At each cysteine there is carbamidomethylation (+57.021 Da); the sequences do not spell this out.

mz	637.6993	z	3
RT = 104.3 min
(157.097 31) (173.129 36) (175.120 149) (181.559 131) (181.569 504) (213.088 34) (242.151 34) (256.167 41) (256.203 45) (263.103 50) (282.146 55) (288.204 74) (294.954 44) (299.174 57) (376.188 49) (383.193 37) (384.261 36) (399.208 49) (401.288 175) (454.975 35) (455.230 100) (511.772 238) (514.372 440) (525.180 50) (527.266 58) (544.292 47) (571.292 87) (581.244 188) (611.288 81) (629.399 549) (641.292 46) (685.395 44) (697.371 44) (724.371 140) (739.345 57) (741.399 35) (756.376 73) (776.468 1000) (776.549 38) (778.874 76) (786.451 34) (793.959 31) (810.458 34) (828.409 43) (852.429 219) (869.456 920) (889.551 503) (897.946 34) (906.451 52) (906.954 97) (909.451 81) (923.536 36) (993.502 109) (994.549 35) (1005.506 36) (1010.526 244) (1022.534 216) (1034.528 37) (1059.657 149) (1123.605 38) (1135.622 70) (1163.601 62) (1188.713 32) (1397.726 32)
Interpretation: IPDPMK(ac)QK(ac)LFDILIR
P(correct): 85%
Competing matches: other (prob. 15%)
Formula: C89H147N21O23S
Precursor error: +3.2 ppm
Matched intensity: 55%
Source protein: E3 ubiquitin-protein ligase TOM1 (TOM1, Q03280)
Protein positions: 1429-1443
Protein's organism: Saccharomyces cerevisiae
Peak identities: y1 at 175.120, y2 at 288.204, y3 at 401.288, y4 at 514.372, y5 at 629.399, y6 at 776.468, y7 at 889.551, y8 at 1059.657, b6 at 724.371, b7 at 852.429, b8 at 1022.534, b8 2+ at 511.772, b9 at 1135.622, b11 at 1397.726, y3-NH3 at 384.261, b8-NH3 at 1005.506, internal PD at 213.088, internal FD at 263.103, internal K(ac)Q at 299.174, internal LFD at 376.188, internal PMK(ac) at 399.208, internal PMK(ac)Q at 527.266, internal PDPMK(ac) at 611.288, internal PMK(ac)QK(ac) at 697.371, internal PDPMK(ac)Q at 739.345, internal PMK(ac)QK(ac)L at 810.458

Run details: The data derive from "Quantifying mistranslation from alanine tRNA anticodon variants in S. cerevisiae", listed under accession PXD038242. The sample material stems from Saccharomyces cerevisiae. Bead-beating lysis, reduction/alkylation, LysC digestion (or Sulfo-NHS acetylation plus trypsin for Lys variants), C18 stage-tip desalting; C18 nanoLC 95-min gradient, Orbitrap Eclipse data-dependent HCD MS/MS. Sample details: material: cells; medium: medium lacking leucine and uracil. Cleaved with trypsin. Instrument: Orbitrap Eclipse (fragmentation by HCD).